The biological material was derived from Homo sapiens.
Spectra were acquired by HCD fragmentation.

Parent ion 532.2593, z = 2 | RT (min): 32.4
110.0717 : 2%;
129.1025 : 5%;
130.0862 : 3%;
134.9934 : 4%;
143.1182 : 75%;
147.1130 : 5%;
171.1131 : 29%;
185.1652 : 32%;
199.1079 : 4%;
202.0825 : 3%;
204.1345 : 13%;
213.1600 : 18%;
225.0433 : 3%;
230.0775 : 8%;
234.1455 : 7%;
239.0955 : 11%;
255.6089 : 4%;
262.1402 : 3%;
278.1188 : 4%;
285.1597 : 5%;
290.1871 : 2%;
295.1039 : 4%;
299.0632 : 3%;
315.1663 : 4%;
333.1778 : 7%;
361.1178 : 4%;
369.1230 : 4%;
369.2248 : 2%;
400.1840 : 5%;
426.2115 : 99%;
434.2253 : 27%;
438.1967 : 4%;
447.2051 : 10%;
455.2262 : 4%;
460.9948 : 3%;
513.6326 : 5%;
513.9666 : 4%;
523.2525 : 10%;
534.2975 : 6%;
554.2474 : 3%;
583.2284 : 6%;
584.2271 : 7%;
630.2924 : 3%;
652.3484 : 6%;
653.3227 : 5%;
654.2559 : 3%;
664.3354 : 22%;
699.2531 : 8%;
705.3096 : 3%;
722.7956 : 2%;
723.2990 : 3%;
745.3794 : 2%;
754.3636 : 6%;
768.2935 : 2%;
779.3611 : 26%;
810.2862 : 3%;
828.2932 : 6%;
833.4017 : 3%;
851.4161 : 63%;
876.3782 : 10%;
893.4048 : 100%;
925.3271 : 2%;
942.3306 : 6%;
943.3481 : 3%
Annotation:
129.1025,y1-H2O
130.0862,y1-NH3
143.1182,a2
147.1130,y1
171.1131,b2
202.0825,internal ND-CO
204.1345,y2
230.0775,internal ND
285.1597,b3
315.1663,y3-H2O
333.1778,y3
361.1178,internal NDM
400.1840,b4
434.2253,y4
438.1967,y8-H2O^2
447.2051,y8^2
523.2525,precursor-H2O^2
630.2924,b6
664.3354,y6
779.3611,y7
876.3782,y8-NH3
893.4048,y8
Best match: GINDMVTEGK (confident)
Monoisotopic mass: 1062.5016 Da
Error: +2.3 ppm
Protein match: C-type lectin domain family 3 member A (CLEC3A, O75596)
Precursor neutral mass: 1062.504 Da
Residues the ladder does not order: G1-I2, M5-V6